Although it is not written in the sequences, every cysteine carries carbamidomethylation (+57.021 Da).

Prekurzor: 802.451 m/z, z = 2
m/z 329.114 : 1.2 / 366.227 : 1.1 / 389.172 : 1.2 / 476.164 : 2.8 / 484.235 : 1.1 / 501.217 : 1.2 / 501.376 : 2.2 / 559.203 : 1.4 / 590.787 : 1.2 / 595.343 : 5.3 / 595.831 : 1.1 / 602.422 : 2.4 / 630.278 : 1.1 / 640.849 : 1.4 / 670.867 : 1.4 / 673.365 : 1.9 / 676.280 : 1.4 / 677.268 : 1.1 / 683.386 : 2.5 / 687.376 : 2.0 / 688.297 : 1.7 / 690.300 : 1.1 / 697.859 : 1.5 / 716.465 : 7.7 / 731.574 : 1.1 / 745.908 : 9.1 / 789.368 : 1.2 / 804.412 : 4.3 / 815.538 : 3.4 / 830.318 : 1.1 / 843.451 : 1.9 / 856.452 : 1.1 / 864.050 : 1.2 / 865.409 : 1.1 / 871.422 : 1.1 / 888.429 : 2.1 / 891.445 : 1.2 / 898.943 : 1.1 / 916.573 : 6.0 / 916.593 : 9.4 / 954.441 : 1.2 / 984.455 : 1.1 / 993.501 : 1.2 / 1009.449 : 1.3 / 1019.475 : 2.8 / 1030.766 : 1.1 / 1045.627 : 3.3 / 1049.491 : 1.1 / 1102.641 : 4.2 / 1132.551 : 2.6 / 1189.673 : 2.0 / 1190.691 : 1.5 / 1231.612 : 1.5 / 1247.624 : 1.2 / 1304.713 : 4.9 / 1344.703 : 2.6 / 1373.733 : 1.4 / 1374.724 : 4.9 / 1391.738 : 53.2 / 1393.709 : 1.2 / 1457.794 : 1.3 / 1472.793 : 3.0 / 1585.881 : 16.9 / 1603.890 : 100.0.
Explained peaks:
ion	m/z
b5-H2O	484.235
y4	501.376
y11^2+	595.343
y5	602.422
y13-H2O^2+	687.376
y6	716.465
y14^2+	745.908
b8	789.368
y7	815.538
b9	888.429
y8	916.573
b10-H2O	984.455
y9	1045.627
y10	1102.641
y11	1189.673
b12	1231.612
y12	1304.713
b13	1344.703
y13-H2O	1373.733
y13-NH3	1374.724
y13	1391.738
b14	1457.794
y14-H2O	1472.793
parent	1603.890
Likeliest peptide: IVSDSGETVNTKILK
Posterior probability: 99%
Mods: none
Calculated monoisotopic mass: 1602.8829 Da
Matched intensity: 73%
Backbone bonds with an ion: 14 of 14
Precursor neutral mass: 1602.887 Da
Stretches of unproven order: none

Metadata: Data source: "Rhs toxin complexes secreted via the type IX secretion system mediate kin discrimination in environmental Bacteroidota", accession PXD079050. The analysed material came from Chryseobacterium nematophagum. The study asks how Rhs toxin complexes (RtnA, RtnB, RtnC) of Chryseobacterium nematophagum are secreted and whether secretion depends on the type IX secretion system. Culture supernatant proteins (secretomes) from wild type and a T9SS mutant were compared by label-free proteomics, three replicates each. The sample: material: culture supernatant (secreted proteins); genotype: wild type; time: overnight culture; extract: TCA precipitation. Cleaved with trypsin. Analysis was carried out on timsTOF HT.